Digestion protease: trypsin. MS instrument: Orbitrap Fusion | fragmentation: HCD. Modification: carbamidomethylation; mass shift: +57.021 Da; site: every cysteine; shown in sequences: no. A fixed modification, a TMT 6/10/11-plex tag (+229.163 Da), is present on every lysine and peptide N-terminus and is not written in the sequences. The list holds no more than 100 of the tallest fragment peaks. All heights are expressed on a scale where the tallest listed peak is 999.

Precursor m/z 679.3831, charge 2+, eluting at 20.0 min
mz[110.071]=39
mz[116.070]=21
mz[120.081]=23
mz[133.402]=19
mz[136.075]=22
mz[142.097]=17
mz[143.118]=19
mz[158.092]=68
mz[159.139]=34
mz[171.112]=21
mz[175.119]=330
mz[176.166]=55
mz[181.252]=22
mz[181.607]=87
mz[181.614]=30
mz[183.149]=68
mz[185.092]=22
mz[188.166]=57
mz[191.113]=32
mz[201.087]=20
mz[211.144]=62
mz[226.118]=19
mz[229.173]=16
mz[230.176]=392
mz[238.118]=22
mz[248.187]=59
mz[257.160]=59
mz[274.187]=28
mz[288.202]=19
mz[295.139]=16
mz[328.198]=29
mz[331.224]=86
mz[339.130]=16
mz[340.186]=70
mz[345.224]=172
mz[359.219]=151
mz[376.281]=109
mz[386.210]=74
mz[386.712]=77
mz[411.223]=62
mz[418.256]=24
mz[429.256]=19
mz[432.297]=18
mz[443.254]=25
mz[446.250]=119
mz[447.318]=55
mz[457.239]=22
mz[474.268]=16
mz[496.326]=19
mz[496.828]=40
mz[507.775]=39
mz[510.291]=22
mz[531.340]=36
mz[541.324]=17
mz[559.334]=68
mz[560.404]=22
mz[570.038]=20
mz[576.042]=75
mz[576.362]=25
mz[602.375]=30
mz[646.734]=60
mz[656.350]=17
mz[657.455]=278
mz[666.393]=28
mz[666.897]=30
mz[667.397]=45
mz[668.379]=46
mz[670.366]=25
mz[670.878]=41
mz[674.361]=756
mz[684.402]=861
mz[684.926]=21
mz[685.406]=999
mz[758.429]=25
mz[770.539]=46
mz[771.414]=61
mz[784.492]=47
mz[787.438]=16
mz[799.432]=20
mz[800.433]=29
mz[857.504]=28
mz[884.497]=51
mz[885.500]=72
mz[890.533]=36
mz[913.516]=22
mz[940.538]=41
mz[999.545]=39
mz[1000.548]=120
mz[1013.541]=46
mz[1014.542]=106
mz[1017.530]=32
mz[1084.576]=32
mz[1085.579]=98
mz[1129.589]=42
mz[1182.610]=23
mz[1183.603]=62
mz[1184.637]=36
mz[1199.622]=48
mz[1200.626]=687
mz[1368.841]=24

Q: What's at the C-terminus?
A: Residue: arginine (R).

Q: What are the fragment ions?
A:
y1-NH3: 158.092
y1: 175.119
y2-NH3: 257.160
y2: 274.187
y3-NH3: 328.198
a1: 331.224
internal PIE: 340.186
y3: 345.224
b1: 359.219
internal PIEA: 411.223
a2: 418.256
b2: 446.250
y4-NH3: 457.239
y4: 474.268
internal PIEAV: 510.291
a3: 531.340
b3-H2O: 541.324
b3: 559.334
b4-H2O: 656.350
y6-H2O: 666.393
prec-H2O(2+): 670.366
prec-NH3(2+): 670.878
b4: 674.361
y6: 684.402
b5: 771.414
y7: 799.432
b6: 884.497
y9: 999.545
b7: 1013.541
b8: 1084.576

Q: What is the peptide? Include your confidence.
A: {"ESIDPIEAVR": 0.99}

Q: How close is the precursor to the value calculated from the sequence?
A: Theory gives m/z 679.3799; the error is then +4.8 ppm.

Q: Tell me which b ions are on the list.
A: b1, b2, b3, b4, b5, b6, b7 and b8.